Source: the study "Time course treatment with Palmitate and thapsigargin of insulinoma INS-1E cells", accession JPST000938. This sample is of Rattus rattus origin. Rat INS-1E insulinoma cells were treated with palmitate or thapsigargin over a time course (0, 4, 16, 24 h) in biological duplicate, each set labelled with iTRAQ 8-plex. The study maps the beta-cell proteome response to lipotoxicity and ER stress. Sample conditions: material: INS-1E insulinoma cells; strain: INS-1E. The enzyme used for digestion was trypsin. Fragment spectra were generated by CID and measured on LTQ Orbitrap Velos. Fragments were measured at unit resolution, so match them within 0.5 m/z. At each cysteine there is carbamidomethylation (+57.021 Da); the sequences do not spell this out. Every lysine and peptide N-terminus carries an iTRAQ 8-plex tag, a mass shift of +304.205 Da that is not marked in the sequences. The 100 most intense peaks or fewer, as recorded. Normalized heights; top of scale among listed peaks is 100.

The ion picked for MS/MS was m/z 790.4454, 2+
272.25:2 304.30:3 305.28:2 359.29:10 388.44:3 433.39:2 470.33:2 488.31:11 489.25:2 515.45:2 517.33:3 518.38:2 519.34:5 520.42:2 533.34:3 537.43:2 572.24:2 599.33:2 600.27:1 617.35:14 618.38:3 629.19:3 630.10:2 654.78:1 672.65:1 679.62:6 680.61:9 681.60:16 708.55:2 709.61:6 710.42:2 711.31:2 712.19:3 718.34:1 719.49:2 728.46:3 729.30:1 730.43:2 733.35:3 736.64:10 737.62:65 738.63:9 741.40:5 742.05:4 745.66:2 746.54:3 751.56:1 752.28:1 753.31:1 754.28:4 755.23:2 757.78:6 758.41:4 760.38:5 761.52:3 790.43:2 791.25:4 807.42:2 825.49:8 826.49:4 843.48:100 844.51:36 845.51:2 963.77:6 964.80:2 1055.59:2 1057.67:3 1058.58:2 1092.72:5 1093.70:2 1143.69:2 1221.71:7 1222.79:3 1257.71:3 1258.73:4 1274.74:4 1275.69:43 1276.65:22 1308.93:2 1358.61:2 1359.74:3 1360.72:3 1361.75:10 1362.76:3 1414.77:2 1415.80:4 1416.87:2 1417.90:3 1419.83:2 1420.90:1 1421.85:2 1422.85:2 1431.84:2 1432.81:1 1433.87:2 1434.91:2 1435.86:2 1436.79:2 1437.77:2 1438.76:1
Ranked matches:
1) KPEEESPR (near certain, 99%)
Molecular formula: C54[13C]14H114N18[15N]2O22
Theoretical neutral mass: 1578.8827 Da
Error: -4.1 ppm
Matched intensity: 51%
Bond coverage: 6 of 7
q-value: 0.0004
Protein: Nuclear autoantigenic sperm protein (Nasp, Q66HD3)
Location: 709-716
Residues the ladder does not order: P7-R8
Fragment annotation:
272.25,y2
359.29,y3
488.31,y4
617.35,y5
746.54,y6
843.48,y7
737.62,b1
963.77,b3
1092.72,b4
1221.71,b5
599.33,y5-H2O
728.46,y6-H2O
825.49,y7-H2O
709.61,a1
489.25,y4 13C
618.38,y5 13C
729.30,y6-H2O 13C
738.63,b1 13C
844.51,y7 13C
964.80,b3 13C
1093.70,b4 13C
1222.79,b5 13C